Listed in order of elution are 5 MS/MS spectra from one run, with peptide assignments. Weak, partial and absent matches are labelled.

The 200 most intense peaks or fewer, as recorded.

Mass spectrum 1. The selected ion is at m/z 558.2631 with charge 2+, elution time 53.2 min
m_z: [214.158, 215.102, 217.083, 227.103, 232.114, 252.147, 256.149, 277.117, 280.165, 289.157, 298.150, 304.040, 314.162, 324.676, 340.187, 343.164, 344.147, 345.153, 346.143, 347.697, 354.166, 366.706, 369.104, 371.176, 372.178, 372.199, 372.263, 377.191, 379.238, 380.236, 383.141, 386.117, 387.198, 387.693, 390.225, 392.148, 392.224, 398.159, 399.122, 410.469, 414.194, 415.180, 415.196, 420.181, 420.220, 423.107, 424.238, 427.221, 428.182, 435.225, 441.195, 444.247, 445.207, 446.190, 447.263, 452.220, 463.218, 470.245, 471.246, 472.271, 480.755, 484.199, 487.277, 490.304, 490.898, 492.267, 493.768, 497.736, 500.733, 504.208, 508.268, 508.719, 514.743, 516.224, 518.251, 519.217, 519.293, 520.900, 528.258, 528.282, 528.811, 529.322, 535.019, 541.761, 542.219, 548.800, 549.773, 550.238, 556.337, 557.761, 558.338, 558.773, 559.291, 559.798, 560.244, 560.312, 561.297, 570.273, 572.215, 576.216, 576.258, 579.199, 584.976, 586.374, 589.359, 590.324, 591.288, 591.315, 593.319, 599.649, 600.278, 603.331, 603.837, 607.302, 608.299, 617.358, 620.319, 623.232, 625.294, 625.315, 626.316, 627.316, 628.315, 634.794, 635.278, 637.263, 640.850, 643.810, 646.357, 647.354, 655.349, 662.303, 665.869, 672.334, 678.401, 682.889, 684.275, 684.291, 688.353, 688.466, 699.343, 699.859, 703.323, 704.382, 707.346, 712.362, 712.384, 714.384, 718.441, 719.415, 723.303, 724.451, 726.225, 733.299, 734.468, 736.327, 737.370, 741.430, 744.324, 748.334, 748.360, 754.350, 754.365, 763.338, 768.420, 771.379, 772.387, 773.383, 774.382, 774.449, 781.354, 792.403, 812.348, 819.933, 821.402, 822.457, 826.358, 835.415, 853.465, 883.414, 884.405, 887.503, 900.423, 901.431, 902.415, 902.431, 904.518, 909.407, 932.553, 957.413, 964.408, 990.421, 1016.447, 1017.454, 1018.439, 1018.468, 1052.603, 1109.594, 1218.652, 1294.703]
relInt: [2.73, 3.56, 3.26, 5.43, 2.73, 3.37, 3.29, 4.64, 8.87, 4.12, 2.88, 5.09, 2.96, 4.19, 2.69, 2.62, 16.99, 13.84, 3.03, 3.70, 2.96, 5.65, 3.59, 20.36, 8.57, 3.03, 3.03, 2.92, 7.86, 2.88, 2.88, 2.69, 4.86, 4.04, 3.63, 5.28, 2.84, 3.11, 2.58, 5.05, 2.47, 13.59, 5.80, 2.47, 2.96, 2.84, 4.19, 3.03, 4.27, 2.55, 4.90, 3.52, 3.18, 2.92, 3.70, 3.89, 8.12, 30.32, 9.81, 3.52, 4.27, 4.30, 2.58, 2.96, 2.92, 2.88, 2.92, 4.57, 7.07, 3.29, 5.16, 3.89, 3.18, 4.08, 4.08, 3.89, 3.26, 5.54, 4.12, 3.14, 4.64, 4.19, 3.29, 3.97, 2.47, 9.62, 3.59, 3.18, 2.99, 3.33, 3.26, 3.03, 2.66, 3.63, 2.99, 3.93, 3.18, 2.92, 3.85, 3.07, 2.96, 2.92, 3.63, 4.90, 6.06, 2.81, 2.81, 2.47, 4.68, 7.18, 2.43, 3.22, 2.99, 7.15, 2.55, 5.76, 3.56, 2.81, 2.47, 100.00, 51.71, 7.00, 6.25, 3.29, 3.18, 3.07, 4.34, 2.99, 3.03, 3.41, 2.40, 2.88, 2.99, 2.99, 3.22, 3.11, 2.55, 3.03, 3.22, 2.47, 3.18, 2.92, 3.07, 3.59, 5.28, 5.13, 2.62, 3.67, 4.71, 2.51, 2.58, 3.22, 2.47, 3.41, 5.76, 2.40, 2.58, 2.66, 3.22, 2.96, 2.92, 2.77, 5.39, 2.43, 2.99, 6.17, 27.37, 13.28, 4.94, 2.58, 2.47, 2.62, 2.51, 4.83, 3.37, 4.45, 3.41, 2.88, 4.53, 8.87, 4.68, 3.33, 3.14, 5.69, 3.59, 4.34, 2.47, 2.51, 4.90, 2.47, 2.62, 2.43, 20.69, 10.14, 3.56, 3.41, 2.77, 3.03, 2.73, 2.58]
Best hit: VDEFPLC(cam)VH
Confidence: very strong
Also possible: none
PTMs: carbamidomethylation on C7
Chemical formula: C50H74N12O15S
Bond coverage: 6 of 8
Neutral mass: 1114.512 Da
Termini: one end was not made by the enzyme
Annotated peaks: b2 (215.102) | b3 (344.147) | int PLC(cam) (371.176) | int PLC(cam) 13C (372.178) | int DEF (392.148) | y3 (415.180) | int PLC(cam)V (470.245) | int PLC(cam)V 13C (471.246) | y8++ (508.719) | y4 (528.258) | y5 (625.315) | y5 13C (626.316) | y5 13C2 (627.316) | y6 (772.387) | y6 13C (773.383) | y6 13C2 (774.382) | y7-H2O (883.414) | y7 (901.431) | y7 13C (902.431) | y8 (1016.447) | y8 13C (1017.454)

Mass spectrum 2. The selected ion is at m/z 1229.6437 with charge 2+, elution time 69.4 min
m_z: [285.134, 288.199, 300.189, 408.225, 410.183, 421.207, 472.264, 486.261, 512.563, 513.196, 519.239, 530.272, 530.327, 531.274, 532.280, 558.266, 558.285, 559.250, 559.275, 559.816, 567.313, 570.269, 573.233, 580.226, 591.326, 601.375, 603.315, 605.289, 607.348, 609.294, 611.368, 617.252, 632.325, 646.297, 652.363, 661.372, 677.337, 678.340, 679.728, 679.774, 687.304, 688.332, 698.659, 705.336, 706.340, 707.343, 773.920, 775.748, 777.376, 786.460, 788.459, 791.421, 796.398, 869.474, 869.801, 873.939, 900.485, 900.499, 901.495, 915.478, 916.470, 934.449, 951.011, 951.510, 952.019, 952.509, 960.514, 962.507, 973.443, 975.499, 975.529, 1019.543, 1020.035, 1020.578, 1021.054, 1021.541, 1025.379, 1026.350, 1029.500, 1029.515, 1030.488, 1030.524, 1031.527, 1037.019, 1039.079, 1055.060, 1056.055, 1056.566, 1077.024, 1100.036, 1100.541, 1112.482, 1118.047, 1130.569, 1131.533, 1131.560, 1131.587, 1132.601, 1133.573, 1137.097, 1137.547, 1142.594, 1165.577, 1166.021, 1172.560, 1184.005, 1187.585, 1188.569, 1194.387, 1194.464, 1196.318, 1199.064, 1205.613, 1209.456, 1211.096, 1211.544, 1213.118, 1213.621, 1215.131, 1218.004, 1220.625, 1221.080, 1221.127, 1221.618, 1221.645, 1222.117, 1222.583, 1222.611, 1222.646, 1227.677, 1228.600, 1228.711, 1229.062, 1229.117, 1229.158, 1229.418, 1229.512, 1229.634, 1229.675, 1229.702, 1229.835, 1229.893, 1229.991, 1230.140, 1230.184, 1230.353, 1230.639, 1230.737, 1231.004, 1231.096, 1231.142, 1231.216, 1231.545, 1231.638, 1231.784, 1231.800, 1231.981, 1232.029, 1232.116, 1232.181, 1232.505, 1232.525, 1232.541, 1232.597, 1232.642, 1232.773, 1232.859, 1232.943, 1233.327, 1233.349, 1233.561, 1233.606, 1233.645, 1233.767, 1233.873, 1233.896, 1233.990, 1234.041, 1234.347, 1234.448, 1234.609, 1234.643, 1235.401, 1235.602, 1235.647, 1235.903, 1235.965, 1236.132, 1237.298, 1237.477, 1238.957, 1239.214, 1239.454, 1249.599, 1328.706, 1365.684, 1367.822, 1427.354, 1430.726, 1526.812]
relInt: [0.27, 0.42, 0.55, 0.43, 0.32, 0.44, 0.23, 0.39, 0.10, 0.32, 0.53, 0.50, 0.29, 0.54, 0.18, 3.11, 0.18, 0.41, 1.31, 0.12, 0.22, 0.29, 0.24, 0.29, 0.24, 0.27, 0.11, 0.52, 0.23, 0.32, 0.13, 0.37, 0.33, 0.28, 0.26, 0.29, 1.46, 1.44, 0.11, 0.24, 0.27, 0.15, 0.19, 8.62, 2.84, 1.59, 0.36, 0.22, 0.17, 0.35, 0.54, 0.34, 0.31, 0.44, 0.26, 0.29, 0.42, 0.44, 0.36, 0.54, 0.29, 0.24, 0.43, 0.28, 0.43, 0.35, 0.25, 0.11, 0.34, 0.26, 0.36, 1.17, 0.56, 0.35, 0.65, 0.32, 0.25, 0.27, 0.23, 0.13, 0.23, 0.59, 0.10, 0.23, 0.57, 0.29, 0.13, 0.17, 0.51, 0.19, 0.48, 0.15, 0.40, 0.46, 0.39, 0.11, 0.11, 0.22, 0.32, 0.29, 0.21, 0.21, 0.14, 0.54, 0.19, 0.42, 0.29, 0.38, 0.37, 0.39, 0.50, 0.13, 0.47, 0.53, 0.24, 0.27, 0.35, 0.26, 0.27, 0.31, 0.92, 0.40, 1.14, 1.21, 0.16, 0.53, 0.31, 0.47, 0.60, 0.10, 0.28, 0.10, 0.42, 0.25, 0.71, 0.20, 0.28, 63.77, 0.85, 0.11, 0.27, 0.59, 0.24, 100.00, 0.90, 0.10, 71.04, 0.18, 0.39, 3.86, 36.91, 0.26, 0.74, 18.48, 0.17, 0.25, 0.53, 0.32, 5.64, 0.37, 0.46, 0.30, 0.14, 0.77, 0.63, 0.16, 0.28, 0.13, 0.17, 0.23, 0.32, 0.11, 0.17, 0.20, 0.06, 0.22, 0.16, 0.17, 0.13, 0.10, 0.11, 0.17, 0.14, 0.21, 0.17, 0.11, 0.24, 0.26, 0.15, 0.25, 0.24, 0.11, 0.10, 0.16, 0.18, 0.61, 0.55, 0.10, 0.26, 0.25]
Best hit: SVYAHFPINTVVTENGQAVE(me)IR
Confidence: strong
Also possible: none
PTMs: methylation on E20
Chemical formula: C110H172N30O34
Bond coverage: 14 of 21
Neutral mass: 2457.273 Da
Annotated peaks: y2 (288.199) | int TVV (300.189) | b4 (421.207) | int YAHF (519.239) | a5 (530.272) | y4 (530.327) | b5 (558.266) | b5 13C (559.275) | y5 (601.375) | a6 (677.337) | b6 (705.336) | b6 13C (706.340) | b6 13C2 (707.343) | y7 (786.460) | y8 (900.485) | y8 13C (901.495) | b8 (915.478) | y17++ (951.011) | y17++ 13C (951.510) | y17++ 13C2 (952.019) | y18++ (1019.543) | b9 (1029.515) | y19++ (1055.060) | b20-H2O++ (1077.024) | b10 (1130.569) | b21-H2O++ (1133.573) | b21++ (1142.594) | prec-H2O++ (1220.625) | prec-H2O++ 13C (1221.127) | prec++ (1229.634) | b12 (1328.706) | y14-NH3 (1526.812)

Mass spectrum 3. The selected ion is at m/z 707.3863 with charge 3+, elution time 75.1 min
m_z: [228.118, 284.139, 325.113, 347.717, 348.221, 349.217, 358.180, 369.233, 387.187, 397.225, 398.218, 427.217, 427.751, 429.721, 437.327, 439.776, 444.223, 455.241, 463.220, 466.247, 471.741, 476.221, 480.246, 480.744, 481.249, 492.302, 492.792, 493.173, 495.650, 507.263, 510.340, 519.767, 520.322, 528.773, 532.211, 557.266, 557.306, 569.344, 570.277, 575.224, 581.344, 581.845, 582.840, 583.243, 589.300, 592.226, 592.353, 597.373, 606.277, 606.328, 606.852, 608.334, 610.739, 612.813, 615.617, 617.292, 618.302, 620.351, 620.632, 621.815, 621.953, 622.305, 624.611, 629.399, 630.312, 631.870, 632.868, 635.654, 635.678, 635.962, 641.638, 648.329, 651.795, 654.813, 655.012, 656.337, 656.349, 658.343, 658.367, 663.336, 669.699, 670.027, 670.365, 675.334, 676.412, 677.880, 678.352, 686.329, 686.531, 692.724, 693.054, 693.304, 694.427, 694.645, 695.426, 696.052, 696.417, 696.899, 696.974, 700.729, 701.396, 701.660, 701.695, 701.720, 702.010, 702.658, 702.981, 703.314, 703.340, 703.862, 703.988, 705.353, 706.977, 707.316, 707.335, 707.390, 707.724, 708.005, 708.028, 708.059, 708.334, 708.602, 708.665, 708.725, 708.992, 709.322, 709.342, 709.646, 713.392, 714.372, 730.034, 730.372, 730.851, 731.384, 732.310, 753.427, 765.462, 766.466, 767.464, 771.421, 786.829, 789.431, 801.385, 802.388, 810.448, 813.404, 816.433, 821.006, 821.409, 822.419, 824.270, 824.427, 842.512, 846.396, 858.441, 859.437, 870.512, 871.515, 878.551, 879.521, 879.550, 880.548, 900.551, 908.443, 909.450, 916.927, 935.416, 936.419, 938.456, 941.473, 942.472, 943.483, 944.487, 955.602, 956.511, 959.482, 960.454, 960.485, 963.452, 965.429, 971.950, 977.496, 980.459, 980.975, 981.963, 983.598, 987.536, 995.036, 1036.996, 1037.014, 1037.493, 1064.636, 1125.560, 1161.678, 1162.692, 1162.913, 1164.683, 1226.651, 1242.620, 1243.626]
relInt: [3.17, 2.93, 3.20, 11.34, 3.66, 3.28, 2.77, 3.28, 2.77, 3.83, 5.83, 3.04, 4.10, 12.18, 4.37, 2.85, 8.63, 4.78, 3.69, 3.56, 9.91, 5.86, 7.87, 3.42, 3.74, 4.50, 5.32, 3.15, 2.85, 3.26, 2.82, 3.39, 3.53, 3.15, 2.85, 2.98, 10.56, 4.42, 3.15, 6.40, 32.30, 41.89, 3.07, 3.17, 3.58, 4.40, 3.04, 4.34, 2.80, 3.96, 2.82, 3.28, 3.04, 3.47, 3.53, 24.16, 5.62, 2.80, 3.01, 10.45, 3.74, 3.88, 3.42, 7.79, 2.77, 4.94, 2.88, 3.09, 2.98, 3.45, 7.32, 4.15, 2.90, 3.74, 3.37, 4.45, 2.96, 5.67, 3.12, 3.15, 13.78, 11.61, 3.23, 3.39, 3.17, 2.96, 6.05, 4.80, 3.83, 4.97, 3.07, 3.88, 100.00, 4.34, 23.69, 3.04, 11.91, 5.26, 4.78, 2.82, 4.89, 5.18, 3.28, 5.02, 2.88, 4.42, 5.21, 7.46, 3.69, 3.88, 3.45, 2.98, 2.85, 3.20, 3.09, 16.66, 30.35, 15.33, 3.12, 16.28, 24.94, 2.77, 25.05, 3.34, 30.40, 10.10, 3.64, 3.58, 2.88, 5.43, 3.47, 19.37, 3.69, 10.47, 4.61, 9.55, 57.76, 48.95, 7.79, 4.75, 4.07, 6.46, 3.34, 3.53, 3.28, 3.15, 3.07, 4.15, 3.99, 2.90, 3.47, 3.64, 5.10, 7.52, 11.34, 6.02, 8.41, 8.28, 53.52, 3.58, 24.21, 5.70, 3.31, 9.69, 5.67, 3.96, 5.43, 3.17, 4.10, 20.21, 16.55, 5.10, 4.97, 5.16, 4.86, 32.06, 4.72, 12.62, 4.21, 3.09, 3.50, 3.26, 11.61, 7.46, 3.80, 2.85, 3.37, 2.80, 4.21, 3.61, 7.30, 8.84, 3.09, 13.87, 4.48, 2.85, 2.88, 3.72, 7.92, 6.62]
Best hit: RLALDTTVLVESYTLPDGR isolated at M+1
Confidence: moderate
Also possible: none
Neutral mass: 2119.137 Da (M+1 peak)
Annotated peaks: y4 (444.223) | b9++ (492.302) | y5 (557.306) | b5 (569.344) | y6 (658.343) | b7-H2O (753.427) | b7 (771.421) | y7 (821.409) | y7 13C (822.419) | y15-H2O++ (824.427) | a8 (842.512) | b8 (870.512) | b8 13C (871.515) | y8 (908.443) | y8 13C (909.450) | a9 (955.602) | b9 (983.598) | y9 (1037.493) | b10-H2O (1064.636)

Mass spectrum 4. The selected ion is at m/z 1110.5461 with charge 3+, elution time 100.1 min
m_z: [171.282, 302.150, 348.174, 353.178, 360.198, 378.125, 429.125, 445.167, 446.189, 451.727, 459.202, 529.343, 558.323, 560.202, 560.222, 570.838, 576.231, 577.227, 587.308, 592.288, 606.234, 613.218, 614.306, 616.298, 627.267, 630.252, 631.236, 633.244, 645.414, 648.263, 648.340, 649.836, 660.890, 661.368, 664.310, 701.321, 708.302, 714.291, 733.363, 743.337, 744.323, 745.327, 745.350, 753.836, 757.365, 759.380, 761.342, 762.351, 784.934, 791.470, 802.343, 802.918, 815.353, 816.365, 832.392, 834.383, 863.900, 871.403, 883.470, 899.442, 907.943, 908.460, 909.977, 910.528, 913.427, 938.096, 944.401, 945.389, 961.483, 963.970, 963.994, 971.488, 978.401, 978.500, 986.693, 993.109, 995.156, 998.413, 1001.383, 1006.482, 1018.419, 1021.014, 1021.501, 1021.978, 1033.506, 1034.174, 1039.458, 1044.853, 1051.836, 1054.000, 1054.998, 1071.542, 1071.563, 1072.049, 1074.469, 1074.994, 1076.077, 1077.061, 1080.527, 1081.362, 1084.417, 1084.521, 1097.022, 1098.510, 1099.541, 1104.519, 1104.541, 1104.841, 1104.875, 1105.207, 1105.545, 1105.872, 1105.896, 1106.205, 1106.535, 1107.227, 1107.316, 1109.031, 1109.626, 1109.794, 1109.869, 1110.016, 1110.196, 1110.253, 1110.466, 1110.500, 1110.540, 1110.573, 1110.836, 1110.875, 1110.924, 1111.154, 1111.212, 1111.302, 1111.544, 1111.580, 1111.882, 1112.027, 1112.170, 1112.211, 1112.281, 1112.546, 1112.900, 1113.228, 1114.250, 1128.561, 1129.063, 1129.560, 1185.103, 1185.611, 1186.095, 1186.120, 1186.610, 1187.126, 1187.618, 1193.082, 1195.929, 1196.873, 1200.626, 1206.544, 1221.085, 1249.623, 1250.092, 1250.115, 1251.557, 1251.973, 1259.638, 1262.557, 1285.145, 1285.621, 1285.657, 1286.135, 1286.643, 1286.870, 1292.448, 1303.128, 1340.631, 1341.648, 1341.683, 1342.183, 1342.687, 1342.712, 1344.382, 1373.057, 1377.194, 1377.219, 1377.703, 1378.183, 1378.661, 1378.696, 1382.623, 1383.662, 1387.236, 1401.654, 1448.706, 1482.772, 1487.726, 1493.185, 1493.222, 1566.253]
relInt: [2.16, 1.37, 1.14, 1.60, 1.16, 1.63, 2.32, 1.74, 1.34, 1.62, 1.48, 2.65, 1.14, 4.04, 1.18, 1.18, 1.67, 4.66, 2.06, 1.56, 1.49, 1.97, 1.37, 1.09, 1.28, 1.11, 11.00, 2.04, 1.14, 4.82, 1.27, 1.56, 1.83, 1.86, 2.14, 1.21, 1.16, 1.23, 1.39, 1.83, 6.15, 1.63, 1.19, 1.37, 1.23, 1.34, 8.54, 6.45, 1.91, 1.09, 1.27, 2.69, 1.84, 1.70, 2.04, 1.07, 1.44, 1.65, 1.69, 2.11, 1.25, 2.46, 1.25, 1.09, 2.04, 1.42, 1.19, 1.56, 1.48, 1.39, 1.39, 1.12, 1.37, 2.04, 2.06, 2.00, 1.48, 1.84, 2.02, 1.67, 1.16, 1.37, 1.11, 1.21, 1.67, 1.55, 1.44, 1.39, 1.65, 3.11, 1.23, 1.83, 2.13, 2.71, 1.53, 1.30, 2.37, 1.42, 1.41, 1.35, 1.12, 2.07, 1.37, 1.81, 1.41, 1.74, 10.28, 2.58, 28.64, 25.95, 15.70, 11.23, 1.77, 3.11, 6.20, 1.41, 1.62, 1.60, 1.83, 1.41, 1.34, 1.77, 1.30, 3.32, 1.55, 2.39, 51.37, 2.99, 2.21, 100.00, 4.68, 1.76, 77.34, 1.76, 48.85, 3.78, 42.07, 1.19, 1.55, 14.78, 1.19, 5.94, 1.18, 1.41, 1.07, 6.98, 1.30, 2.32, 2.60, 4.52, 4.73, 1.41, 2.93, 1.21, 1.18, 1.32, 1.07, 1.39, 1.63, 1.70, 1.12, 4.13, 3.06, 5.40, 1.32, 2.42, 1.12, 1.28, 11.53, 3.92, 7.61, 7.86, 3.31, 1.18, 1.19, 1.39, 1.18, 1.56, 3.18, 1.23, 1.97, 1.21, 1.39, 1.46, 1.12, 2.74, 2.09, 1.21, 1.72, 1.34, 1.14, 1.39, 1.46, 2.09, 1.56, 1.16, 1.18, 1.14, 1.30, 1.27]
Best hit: QAFDDAIAELDTLNEDSYKDSTLIMQ(deam)LLR
Confidence: weak
Also possible: QAFDDAIAELDTLN(deam)EDSYKDSTLIMQLLR (very weak)
Neutral mass: 3328.616 Da
Annotated peaks (best match): b4-NH3 (445.167) | b5-NH3 (560.202) | b5 (577.227) | y10-NH3++ (587.308) | b6-H2O (630.252) | b6-NH3 (631.236) | b6 (648.263) | y5 (661.368) | b7-H2O (743.337) | b7-NH3 (744.323) | b7-NH3 13C (745.327) | b7 (761.342) | b7 13C (762.351) | y13++ (784.934) | b8-NH3 (815.353) | b8 (832.392) | b9-NH3 (944.401) | y16++ (963.970) | y26+++ (995.156) | prec-H2O+++ (1104.541) | prec-NH3+++ (1104.875) | prec-NH3+++ 13C (1105.207) | prec-NH3+++ 13C2 (1105.545) | prec-NH3+++ 13C3 (1105.872) | prec+++ (1110.540) | prec+++ 13C (1110.875) | prec+++ 13C2 (1111.212) | prec+++ 13C3 (1111.544) | y19++ (1128.561) | y19++ 13C (1129.063) | y19++ 13C2 (1129.560) | y20++ (1185.103) | y20++ 13C (1185.611) | y20++ 13C2 (1186.120) | y21++ (1249.623) | y21++ 13C (1250.115) | y22++ (1285.145) | y22++ 13C (1285.657) | y23++ (1341.683) | y23++ 13C (1342.183) | y23++ 13C2 (1342.687) | y24++ (1377.219)

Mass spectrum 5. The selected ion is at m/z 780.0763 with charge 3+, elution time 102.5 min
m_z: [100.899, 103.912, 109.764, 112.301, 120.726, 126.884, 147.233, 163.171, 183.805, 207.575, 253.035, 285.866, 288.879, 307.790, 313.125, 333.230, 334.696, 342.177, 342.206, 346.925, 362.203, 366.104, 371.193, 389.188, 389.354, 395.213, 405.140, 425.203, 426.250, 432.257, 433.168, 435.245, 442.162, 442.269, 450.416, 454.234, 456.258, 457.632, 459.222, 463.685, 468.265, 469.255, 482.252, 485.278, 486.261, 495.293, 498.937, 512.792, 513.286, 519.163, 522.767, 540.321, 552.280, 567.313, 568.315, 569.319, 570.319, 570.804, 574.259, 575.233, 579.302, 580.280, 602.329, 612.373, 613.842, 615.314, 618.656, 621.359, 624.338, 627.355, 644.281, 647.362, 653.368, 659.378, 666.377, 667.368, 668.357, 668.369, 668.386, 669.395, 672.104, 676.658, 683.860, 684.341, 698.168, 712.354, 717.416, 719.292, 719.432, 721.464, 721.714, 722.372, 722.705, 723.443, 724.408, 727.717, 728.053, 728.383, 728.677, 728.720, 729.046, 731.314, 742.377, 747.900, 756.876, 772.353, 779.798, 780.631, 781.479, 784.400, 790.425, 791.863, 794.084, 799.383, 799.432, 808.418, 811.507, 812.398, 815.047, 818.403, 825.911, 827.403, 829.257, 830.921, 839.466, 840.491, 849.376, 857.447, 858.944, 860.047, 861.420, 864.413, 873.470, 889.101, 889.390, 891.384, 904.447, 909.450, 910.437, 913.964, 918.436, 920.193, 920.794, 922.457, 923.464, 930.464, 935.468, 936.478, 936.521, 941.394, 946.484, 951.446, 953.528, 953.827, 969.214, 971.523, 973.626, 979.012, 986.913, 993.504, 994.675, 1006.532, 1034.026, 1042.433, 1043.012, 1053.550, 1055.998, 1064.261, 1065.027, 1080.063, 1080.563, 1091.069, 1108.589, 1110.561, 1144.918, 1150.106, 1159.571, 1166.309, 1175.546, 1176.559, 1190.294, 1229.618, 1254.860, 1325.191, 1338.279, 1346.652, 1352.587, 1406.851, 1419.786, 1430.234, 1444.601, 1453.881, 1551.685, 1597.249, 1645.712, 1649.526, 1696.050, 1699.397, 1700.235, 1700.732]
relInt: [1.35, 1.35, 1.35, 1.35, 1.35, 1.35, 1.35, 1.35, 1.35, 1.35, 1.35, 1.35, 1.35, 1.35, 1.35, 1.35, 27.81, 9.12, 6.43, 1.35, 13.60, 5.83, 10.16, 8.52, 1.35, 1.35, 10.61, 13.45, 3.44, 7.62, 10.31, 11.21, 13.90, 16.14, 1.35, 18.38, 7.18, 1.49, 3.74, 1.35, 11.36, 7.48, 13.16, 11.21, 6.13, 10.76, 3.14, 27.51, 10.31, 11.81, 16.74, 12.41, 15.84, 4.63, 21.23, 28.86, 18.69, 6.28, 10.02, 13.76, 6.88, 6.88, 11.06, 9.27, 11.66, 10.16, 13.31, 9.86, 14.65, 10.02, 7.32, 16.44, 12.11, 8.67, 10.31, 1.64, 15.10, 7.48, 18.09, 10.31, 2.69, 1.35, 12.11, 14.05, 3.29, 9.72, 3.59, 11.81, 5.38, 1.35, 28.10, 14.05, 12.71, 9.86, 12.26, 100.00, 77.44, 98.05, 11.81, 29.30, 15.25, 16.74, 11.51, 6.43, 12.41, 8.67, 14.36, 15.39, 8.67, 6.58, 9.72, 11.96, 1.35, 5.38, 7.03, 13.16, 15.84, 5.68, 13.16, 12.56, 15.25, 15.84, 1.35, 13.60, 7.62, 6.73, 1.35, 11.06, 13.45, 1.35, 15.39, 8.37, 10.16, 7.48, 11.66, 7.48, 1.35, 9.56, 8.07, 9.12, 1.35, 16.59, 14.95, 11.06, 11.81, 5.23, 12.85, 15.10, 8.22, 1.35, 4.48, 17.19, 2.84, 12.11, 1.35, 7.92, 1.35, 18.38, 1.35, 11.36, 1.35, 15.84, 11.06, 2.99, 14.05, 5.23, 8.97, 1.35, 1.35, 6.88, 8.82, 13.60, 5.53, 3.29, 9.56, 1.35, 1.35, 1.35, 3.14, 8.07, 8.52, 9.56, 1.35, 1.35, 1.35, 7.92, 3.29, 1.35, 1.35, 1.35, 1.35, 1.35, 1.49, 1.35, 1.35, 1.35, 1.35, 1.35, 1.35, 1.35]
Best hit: GVPQIEVTFDIDAN(deam)GIVHVSAR
Confidence: weak
Also possible: GVPQIEVTFDIDANGIVHVSAR isolated at M+1 (very weak)
Neutral mass: 2337.207 Da
Annotated peaks (best match): y6++ (334.696) | y4 (432.257) | y9-H2O++ (468.265) | b5 (495.293) | y5 (569.319) | y5 13C (570.319) | b6 (624.338) | y6 (668.386) | y6 13C (669.395) | y13++ (684.341) | y15++ (808.418) | y17-NH3++ (913.964) | y17++ (922.457) | y9-NH3 (936.478) | y9 (953.528) | b9 (971.523) | y18++ (979.012) | y10-H2O (1006.532) | y19-H2O++ (1034.026)

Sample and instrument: This one is from Adineta vaga. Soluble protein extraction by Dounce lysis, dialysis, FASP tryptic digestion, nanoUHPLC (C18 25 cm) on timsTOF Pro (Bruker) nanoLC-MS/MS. The peptides result from digestion with trypsin. Mass spectrometer used: timsTOF Pro.